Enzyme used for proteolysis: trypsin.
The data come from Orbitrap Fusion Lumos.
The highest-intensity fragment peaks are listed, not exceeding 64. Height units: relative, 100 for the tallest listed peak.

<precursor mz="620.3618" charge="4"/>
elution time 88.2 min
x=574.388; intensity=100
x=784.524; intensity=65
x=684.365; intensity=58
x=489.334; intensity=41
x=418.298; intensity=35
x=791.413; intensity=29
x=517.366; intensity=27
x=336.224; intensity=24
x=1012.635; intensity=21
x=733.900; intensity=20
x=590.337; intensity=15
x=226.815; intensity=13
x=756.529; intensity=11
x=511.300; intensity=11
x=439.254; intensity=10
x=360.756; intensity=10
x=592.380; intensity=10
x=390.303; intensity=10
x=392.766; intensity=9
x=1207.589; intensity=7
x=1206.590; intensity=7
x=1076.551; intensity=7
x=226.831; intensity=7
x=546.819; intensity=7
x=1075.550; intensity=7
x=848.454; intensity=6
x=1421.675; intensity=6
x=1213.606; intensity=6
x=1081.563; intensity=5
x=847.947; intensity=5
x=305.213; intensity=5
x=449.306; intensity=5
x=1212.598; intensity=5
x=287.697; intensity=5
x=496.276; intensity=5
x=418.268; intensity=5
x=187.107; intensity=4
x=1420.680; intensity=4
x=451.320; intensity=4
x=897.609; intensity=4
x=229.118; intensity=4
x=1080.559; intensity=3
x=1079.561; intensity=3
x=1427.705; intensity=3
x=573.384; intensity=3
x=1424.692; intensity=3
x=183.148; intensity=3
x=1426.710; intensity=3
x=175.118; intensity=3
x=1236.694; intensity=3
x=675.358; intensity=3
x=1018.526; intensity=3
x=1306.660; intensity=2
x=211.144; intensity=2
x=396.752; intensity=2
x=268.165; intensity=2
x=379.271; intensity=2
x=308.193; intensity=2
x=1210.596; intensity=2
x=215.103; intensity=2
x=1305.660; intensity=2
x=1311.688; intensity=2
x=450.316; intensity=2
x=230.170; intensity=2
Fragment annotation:
m/z 574.388: b3
m/z 784.524: b5
m/z 684.365: y10++
m/z 418.298: b1
m/z 791.413: y12++
m/z 517.366: b2
m/z 1012.635: b7
m/z 733.900: y11++
m/z 590.337: y8++
m/z 756.529: a5
m/z 511.300: y6++
m/z 439.254: int PLID
m/z 360.756: y3++
m/z 390.303: a1
m/z 546.819: y7++
m/z 848.454: y13++ M+1
m/z 847.947: y13++
m/z 305.213: whole tag
m/z 418.268: y4++
m/z 187.107: int DV-CO
m/z 897.609: b6
m/z 229.118: int ID
m/z 183.148: int PL-CO
m/z 175.118: y1
m/z 1236.694: y9
m/z 675.358: y10-H2O++
m/z 211.144: int PL
m/z 268.165: int GPL
m/z 215.103: int DV
Peptide call: (+304.21)-LVGPLIDVMGSAGEDLK(+304.21)R [confident]
Elemental formula: C97[13C]14H190N24[15N]4O32S
Calculated mass: 2477.4173 Da
Precursor error: +0.3 ppm
Share of listed intensity explained: 69%
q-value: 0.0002